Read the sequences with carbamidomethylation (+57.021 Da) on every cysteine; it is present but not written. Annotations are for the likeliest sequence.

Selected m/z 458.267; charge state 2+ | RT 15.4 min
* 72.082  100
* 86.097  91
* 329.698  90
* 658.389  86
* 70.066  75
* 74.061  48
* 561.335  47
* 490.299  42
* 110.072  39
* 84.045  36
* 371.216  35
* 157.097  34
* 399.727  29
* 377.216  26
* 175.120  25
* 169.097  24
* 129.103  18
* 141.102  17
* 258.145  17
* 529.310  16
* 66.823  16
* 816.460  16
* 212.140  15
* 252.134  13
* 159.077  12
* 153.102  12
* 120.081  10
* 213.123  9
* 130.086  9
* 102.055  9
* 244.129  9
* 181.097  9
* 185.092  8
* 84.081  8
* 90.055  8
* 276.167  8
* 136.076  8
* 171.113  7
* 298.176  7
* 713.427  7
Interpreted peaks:
175.120 y1
276.167 y2
377.216 y3
490.299 y4
561.335 y5
658.389 y6
329.698 y6++
816.460 y8
157.097 b2
258.145 b3
371.216 y7-H2O++
399.727 y8-H2O++
129.103 a2
141.102 int. PA-CO
159.077 int. GT
169.097 int. PA
70.066 imm(P)
72.082 imm(V)
74.061 imm(T)
86.097 imm(L/I)
Proposed sequence: VGTPAITTR - 0.99
Mods: none; Calculated mass: 914.5185 Da; Bonds covered: 8 of 8; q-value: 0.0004; Protein match: Serine hydroxymethyltransferase (glyA, Q1D345); Residues: 361-369; Taxon: Myxococcus xanthus; Measured neutral mass: 914.519 Da; Stretches of unproven order: none

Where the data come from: This one is from Myxococcus xanthus DK 1622. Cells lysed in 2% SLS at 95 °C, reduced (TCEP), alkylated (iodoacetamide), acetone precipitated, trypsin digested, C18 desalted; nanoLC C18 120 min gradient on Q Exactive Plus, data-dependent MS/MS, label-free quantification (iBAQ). Recorded for this sample: strain: DK1622 derivative. Digestion of the proteins employed trypsin.